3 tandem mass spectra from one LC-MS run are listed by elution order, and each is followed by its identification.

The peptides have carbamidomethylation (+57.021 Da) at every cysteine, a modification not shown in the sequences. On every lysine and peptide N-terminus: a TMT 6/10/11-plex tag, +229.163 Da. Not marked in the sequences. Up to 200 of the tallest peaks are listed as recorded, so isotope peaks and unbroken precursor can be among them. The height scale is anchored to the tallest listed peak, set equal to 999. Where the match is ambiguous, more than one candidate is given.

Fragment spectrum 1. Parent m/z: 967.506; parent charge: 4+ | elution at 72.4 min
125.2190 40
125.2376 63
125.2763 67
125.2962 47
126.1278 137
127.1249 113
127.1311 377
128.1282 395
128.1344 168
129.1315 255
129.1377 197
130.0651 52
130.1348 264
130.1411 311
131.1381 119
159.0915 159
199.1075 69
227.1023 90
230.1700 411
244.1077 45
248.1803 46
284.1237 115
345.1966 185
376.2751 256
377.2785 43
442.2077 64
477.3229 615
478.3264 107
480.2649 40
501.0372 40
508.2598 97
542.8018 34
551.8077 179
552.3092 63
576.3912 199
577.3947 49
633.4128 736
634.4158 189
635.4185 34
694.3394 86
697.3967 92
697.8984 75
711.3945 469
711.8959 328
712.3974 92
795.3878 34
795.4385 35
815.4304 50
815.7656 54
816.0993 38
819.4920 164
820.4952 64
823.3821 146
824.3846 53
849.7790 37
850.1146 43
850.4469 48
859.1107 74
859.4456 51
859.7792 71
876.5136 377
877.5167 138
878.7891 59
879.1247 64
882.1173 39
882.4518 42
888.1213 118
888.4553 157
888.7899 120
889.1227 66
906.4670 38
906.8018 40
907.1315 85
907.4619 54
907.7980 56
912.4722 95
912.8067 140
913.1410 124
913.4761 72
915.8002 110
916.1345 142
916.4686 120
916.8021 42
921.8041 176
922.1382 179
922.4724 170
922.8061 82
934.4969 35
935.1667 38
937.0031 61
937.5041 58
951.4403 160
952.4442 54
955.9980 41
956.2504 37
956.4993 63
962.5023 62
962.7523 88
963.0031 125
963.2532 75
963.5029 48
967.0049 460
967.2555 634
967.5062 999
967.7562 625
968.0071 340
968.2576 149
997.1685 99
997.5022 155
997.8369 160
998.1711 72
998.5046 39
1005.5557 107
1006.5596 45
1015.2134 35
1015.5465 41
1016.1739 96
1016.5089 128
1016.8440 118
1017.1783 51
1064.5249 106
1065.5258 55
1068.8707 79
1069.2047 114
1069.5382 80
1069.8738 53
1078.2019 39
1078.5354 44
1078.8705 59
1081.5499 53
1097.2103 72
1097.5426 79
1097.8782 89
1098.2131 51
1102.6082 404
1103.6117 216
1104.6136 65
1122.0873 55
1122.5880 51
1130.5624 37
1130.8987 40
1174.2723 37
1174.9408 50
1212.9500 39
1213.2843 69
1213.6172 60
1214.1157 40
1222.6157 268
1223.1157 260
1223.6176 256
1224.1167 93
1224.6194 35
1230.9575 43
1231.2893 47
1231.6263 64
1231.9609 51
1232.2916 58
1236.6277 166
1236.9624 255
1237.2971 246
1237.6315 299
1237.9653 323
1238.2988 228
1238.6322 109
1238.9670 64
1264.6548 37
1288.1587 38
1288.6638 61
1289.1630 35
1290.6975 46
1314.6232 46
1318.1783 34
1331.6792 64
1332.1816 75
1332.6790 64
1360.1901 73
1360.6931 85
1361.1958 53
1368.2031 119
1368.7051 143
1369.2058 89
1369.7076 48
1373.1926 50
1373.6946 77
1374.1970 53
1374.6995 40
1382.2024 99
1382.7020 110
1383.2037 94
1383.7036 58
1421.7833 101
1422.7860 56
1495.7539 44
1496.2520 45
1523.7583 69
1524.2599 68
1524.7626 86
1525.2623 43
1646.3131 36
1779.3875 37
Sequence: DYWEQLKPASGRPLCPSMSTPEGWGVTK via the M+2 peak
Confidence in the match: 99%
Competing matches: none close
Fragment annotation: reporter 126.1278; reporter 127.1249; reporter 127.1311; reporter 128.1282; reporter 128.1344; reporter 129.1315; reporter 129.1377; reporter 130.1348; reporter 130.1411; reporter 131.1381; W immonium 159.0915; int TP 199.1075; int PE 227.1023; whole tag 230.1700; int GW 244.1077; int PEG 284.1237; b1 345.1966; y1 376.2751; y1 iso1 377.2785; y2 477.3229; y2 iso1 478.3264; a2 480.2649; b2 508.2598; y8-H2O++ 542.8018; y8++ 551.8077; y8++ iso1 552.3092; y3 576.3912; y3 iso1 577.3947; y4 633.4128; y4 iso1 634.4158; y4 iso2 635.4185; b3 694.3394; b7++ 711.3945; b7++ iso1 711.8959; b7++ iso2 712.3974; a4 795.3878; b9++ 795.4385; b17+++ 815.4304; b17+++ iso1 815.7656; b17+++ iso2 816.0993; y5 819.4920; y5 iso1 820.4952; b4 823.3821; b4 iso1 824.3846; b18+++ 859.1107; b18+++ iso1 859.4456; b18+++ iso2 859.7792; y6 876.5136; y6 iso1 877.5167; b19+++ 888.1213; b19+++ iso1 888.4553; b19+++ iso2 888.7899; b19+++ iso3 889.1227; b20+++ 921.8041; b20+++ iso1 922.1382; b20+++ iso2 922.4724; b20+++ iso3 922.8061; y22+++ 934.4969; b12-NH3++ 937.0031; b12-NH3++ iso1 937.5041; b5 951.4403; b5 iso1 952.4442; prec-H2O++++ 962.5023; prec-NH3++++ 962.7523; prec-NH3++++ iso1 963.0031; prec-NH3++++ iso2 963.2532; prec-NH3++++ iso3 963.5029; prec++++ 967.0049; prec++++ iso1 967.2555; prec++++ iso2 967.5062; prec++++ iso3 967.7562; b22+++ 997.1685; b22+++ iso1 997.5022; b22+++ iso2 997.8369; b22+++ iso3 998.1711; y7 1005.5557; y7 iso1 1006.5596; b23+++ 1016.1739; b23+++ iso1 1016.5089; b23+++ iso2 1016.8440; b23+++ iso3 1017.1783; b6 1064.5249; b6 iso1 1065.5258; b24+++ 1078.2019; b24+++ iso1 1078.5354; b24+++ iso2 1078.8705; b25+++ 1097.2103; b25+++ iso1 1097.5426; b25+++ iso2 1097.8782; b25+++ iso3 1098.2131; y8 1102.6082; y8 iso1 1103.6117; y8 iso2 1104.6136; b15-NH3++ 1122.0873; b15-NH3++ iso1 1122.5880; y27+++ 1174.2723; y21++ 1222.6157; y21++ iso1 1223.1157; y21++ iso2 1223.6176; y21++ iso3 1224.1167; b18++ 1288.1587; b18++ iso1 1288.6638; b18++ iso2 1289.1630; y10 1290.6975; b19++ 1331.6792; b19++ iso1 1332.1816; b19++ iso2 1332.6790; b20-H2O++ 1373.1926; b20-H2O++ iso1 1373.6946; b20-H2O++ iso2 1374.1970; b20-H2O++ iso3 1374.6995; b20++ 1382.2024; b20++ iso1 1382.7020; b20++ iso2 1383.2037; b20++ iso3 1383.7036; b7 1421.7833; b7 iso1 1422.7860; b23++ 1523.7583; b23++ iso1 1524.2599; b23++ iso2 1524.7626; b23++ iso3 1525.2623

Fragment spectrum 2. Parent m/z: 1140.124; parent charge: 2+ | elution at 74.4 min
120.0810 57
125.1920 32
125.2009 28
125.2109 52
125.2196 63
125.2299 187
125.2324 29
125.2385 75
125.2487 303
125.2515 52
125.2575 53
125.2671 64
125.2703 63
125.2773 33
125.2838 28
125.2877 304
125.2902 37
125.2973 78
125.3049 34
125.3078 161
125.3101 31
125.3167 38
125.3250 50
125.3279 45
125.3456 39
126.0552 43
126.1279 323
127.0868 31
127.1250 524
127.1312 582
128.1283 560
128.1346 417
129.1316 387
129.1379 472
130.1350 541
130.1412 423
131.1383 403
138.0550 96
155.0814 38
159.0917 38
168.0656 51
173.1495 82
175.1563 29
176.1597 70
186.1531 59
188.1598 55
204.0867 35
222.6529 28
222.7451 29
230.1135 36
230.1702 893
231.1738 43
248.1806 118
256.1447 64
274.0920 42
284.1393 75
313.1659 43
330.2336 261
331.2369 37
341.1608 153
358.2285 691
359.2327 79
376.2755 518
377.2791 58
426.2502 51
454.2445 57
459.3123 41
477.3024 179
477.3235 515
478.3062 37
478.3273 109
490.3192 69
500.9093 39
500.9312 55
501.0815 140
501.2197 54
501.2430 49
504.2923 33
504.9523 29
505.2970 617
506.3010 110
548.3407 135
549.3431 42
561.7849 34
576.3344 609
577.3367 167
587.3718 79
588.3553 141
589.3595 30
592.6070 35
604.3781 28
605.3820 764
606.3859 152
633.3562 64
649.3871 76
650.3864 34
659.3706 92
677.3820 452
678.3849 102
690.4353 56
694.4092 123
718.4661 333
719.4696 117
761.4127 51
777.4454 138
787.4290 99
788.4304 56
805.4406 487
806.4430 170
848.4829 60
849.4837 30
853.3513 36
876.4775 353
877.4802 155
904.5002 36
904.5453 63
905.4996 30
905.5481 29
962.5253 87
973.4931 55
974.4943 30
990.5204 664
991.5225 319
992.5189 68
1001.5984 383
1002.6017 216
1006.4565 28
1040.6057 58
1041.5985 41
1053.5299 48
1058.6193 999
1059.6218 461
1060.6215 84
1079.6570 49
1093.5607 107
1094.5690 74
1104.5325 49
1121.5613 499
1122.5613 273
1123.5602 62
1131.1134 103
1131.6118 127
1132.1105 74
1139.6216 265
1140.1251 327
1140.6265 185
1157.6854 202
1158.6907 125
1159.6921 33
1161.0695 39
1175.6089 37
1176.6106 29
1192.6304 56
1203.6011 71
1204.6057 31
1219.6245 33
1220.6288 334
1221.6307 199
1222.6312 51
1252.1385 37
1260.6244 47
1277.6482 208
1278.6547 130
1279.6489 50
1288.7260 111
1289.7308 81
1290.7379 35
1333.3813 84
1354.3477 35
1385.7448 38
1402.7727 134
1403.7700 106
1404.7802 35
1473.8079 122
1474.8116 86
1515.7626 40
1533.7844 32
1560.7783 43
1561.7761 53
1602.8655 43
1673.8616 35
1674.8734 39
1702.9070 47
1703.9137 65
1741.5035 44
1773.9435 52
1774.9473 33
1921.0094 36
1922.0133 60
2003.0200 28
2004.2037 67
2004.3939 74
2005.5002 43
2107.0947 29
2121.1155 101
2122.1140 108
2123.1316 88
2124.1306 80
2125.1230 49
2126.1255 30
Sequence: QFATQANMVGPWIQTK via the M+1 peak
Confidence in the match: 99%
Competing matches: none close
Fragment annotation: F immonium 120.0810; reporter 126.1279; int GP-CO 127.0868; reporter 127.1250; reporter 127.1312; reporter 128.1283; reporter 128.1346; reporter 129.1316; reporter 129.1379; reporter 130.1350; reporter 130.1412; reporter 131.1383; int GP 155.0814; W immonium 159.0917; int TQ 230.1135; whole tag 230.1702; whole tag iso1 231.1738; int PW-CO 256.1447; int PW 284.1393; a1 330.2336; a1 iso1 331.2369; int GPW 341.1608; b1 358.2285; b1 iso1 359.2327; y1 376.2755; y1 iso1 377.2791; int GPWI 454.2445; y2-H2O 459.3123; a2 477.3024; y2 477.3235; a2 iso1 478.3062; y2 iso1 478.3273; b2 505.2970; b2 iso1 506.3010; a3 548.3407; a3 iso1 549.3431; b3 576.3344; b3 iso1 577.3367; y3-H2O 587.3718; y3-NH3 588.3553; y3-NH3 iso1 589.3595; y3 605.3820; y3 iso1 606.3859; a4 649.3871; a4 iso1 650.3864; b4-H2O 659.3706; b4 677.3820; b4 iso1 678.3849; y4 718.4661; y4 iso1 719.4696; a5 777.4454; b5-H2O 787.4290; b5-H2O iso1 788.4304; b5 805.4406; b5 iso1 806.4430; a6 848.4829; a6 iso1 849.4837; b6 876.4775; b6 iso1 877.4802; y5 904.5453; y5 iso1 905.5481; a7 962.5253; b7-NH3 973.4931; b7-NH3 iso1 974.4943; b7 990.5204; b7 iso1 991.5225; b7 iso2 992.5189; y6 1001.5984; y6 iso1 1002.6017; y7-H2O 1040.6057; y7 1058.6193; y7 iso1 1059.6218; y7 iso2 1060.6215; a8 1093.5607; a8 iso1 1094.5690; b8-NH3 1104.5325; b8 1121.5613; b8 iso1 1122.5613; b8 iso2 1123.5602; prec-NH3++ 1131.1134; prec-NH3++ iso1 1131.6118; prec-NH3++ iso2 1132.1105; prec++ 1139.6216; prec++ iso1 1140.1251; prec++ iso2 1140.6265; y8 1157.6854; y8 iso1 1158.6907; y8 iso2 1159.6921; a9 1192.6304; b9-NH3 1203.6011; b9-NH3 iso1 1204.6057; b9 1220.6288; b9 iso1 1221.6307; b9 iso2 1222.6312; b10-NH3 1260.6244; b10 1277.6482; b10 iso1 1278.6547; b10 iso2 1279.6489; y9 1288.7260; y9 iso1 1289.7308; y9 iso2 1290.7379; y10-NH3 1385.7448; y10 1402.7727; y10 iso1 1403.7700; y10 iso2 1404.7802; y11 1473.8079; y11 iso1 1474.8116; b12 1560.7783; b12 iso1 1561.7761; b13 1673.8616; b13 iso1 1674.8734; y13 1702.9070; y13 iso1 1703.9137; y14 1773.9435; y14 iso1 1774.9473; y15 1921.0094; y15 iso1 1922.0133

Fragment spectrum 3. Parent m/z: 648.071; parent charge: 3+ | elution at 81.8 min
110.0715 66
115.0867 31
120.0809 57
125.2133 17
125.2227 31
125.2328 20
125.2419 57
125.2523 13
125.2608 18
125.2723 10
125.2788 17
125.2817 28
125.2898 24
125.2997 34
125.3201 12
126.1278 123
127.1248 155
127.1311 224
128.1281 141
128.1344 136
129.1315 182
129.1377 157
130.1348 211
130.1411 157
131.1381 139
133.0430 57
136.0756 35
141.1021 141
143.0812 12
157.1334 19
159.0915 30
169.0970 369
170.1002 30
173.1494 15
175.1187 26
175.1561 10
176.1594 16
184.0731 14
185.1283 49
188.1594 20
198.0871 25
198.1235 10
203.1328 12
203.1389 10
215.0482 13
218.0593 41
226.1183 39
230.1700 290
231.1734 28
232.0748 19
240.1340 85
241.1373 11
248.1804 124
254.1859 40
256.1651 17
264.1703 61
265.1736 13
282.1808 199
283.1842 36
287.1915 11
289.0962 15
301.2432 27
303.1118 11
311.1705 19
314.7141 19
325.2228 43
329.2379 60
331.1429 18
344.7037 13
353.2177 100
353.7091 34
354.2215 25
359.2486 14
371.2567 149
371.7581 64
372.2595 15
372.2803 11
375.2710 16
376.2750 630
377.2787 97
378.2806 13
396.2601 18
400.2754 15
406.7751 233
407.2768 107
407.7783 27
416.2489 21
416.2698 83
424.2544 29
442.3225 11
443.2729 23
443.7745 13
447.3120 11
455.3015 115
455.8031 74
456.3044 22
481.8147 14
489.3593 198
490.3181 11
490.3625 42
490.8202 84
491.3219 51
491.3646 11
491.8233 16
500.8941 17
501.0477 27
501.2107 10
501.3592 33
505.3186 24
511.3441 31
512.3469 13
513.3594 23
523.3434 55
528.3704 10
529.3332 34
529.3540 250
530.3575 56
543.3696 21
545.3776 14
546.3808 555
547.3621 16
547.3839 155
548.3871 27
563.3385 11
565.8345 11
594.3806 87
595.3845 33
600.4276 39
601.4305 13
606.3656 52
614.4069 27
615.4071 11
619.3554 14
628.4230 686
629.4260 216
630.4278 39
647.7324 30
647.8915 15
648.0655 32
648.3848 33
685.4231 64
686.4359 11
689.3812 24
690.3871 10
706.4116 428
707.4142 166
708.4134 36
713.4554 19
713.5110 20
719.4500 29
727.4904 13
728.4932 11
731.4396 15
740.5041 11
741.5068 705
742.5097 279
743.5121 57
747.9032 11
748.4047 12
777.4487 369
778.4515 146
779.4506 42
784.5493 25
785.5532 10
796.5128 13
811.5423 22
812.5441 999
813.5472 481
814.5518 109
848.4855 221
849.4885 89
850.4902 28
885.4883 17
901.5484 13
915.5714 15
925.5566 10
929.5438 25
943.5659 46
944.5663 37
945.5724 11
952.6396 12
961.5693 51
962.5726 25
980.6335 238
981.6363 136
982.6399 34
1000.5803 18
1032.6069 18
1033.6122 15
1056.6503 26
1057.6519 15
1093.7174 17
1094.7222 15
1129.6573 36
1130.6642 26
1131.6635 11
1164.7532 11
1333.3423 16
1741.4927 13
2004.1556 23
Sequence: VSLVLAPALAACGLK via the M+1 peak
Confidence in the match: 99%
Competing matches: none close
Fragment annotation: int AA-CO 115.0867; reporter 126.1278; reporter 127.1248; reporter 127.1311; reporter 128.1281; reporter 128.1344; reporter 129.1315; reporter 129.1377; reporter 130.1348; reporter 130.1411; reporter 131.1381; C(cam) immonium 133.0430; int AP-CO 141.1021; int AA 143.0812; int LA-CO 157.1334; int AP 169.0970; int AP iso1 170.1002; int LA 185.1283; int CG 218.0593; whole tag 230.1700; whole tag iso1 231.1734; int AC 232.0748; int APA 240.1340; int APA iso1 241.1373; int ALA 256.1651; int LAP 282.1808; int LAP iso1 283.1842; int ACG 289.0962; a1 301.2432; int AAC 303.1118; b1 329.2379; int CGL 331.1429; int LAPA 353.2177; y4++ 353.7091; int LAPA iso1 354.2215; y1-NH3 359.2486; y1 376.2750; y1 iso1 377.2787; y1 iso2 378.2806; b2 416.2698; int PALAA 424.2544; y2 489.3593; y2 iso1 490.3625; y2 iso2 491.3646; a3 501.3592; b3-H2O 511.3441; b3-H2O iso1 512.3469; y3-H2O 528.3704; b3 529.3540; b3 iso1 530.3575; y3 546.3808; y3 iso1 547.3839; y3 iso2 548.3871; a4 600.4276; a4 iso1 601.4305; b4 628.4230; b4 iso1 629.4260; b4 iso2 630.4278; prec+++ 647.7324; prec+++ iso1 648.0655; y4-NH3 689.3812; y4-NH3 iso1 690.3871; y4 706.4116; y4 iso1 707.4142; y4 iso2 708.4134; a5 713.5110; b5 741.5068; b5 iso1 742.5097; b5 iso2 743.5121; y5 777.4487; y5 iso1 778.4515; y5 iso2 779.4506; a6 784.5493; a6 iso1 785.5532; b6 812.5441; b6 iso1 813.5472; b6 iso2 814.5518; y6 848.4855; y6 iso1 849.4885; y6 iso2 850.4902; a8 952.6396; y7 961.5693; y7 iso1 962.5726; b8 980.6335; b8 iso1 981.6363; b8 iso2 982.6399; y8 1032.6069; y8 iso1 1033.6122; b9 1093.7174; b9 iso1 1094.7222; y9 1129.6573; y9 iso1 1130.6642; y9 iso2 1131.6635; b10 1164.7532

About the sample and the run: This sample is of Gadus morhua origin. Juvenile male Atlantic cod were injected with the Ppar agonists WY-14,643 or GW501516 at low and high dose, or with solvent control. Liver proteomics with TMT 10-plex labelling was used to study effects on lipid metabolism. Sample conditions: material: liver. For digestion, trypsin was used. Precursors were fragmented using HCD; instrument: Q Exactive.